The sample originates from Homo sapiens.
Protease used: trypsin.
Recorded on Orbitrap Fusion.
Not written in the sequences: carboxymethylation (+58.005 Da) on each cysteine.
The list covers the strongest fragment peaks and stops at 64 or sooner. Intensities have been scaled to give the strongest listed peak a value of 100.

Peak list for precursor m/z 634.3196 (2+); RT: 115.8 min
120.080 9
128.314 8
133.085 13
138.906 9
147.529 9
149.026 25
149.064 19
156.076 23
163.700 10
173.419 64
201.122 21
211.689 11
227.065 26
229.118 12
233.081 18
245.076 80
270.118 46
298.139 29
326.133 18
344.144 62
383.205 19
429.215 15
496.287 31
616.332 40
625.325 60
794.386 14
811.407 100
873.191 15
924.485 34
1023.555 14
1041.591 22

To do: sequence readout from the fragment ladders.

The precursor m/z of 634.3196 at charge 2+ translates to a neutral mass of 1266.625 Da.

The y series is read from the C-terminus and starts from water plus a proton (19.018):
y1 156.076: +137.058 = H
y2 270.118: +114.042 = N
y3 383.205: +113.087 = L/I
y4 496.287: +113.082 = L/I
y5 625.325: +129.038 = E
y6 811.407: +186.082 = W
y7 924.485: +113.078 = L/I
y8 1023.555: +99.070 = V
MH+ exceeds the last y ion by 244.08, corresponding to a gap, perhaps D + E, or M(+15.99) + P

From a start of one proton (1.007), the b ions read from the N-terminal end:
b2 245.076: +244.069 = a gap, perhaps D + E, or M(+15.99) + P
b3 344.144: +99.068 = V

That gives <gap 244.069>VLWELLNH; these steps do not settle the rest. L is written for L/I.

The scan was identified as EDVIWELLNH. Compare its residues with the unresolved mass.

- ED: calculated 244.070, observed 244.069
The peptide's calculated mass is 1266.624 Da.

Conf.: confident
Assignments:
* 156.076 = y_1
* 227.065 = b_2-H2O
* 245.076 = b_2
* 270.118 = y_2
* 326.133 = b_3-H2O
* 344.144 = b_3
* 383.205 = y_3
* 496.287 = y_4
* 625.325 = y_5
* 794.386 = y_6-NH3
* 811.407 = y_6
* 924.485 = y_7
* 1023.555 = y_8